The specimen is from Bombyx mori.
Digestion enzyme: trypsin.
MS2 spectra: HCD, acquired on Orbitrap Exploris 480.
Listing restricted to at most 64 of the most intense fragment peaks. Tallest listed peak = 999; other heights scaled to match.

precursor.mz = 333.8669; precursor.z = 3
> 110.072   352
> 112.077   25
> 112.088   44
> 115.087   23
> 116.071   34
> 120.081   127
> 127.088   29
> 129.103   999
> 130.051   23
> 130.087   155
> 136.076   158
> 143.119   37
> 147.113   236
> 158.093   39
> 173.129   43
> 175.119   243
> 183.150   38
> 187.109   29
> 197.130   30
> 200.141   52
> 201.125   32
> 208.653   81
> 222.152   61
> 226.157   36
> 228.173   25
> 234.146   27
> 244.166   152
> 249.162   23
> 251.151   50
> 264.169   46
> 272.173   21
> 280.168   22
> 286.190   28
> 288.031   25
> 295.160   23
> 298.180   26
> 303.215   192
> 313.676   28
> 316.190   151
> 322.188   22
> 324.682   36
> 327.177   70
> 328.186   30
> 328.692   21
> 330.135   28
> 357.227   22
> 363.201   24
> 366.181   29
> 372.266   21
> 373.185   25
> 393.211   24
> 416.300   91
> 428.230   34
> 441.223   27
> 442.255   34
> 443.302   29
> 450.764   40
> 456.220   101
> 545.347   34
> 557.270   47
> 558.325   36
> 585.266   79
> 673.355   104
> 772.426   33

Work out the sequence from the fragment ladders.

The precursor's neutral mass is 998.579 Da, given m/z 333.8669 and charge 3+.

Take water plus a proton (19.018) as the start and read the y series from the C-terminus:
y1 147.113: +128.095 = K
y2 244.166: +97.053 = P
y3 372.266: +128.100 = K
y4 443.302: +71.036 = A
y5 558.325: +115.023 = D
y6 673.355: +115.030 = D
y7 772.426: +99.071 = V
From the final y ion to the whole peptide (MH+): 227.16 = maybe K + V; order not shown

Putting the steps together: {227.16}VDDAKPK. This is not a full sequence.

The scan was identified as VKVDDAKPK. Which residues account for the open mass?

The gap of 227.16 is VK, calculated 227.163.
The peptide's calculated mass is 998.576 Da.

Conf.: 0.99
Identified fragments:
129.103,y(1)-H2O
130.087,y(1)-NH3
147.113,y(1)
222.152,y(4) 2+
226.157,y(2)-H2O
228.173,b(2)
244.166,y(2)
328.186,p-NH3 3+
372.266,y(3)
442.255,y(8)-NH3 2+
443.302,y(4)
450.764,y(8) 2+
558.325,y(5)
673.355,y(6)
772.426,y(7)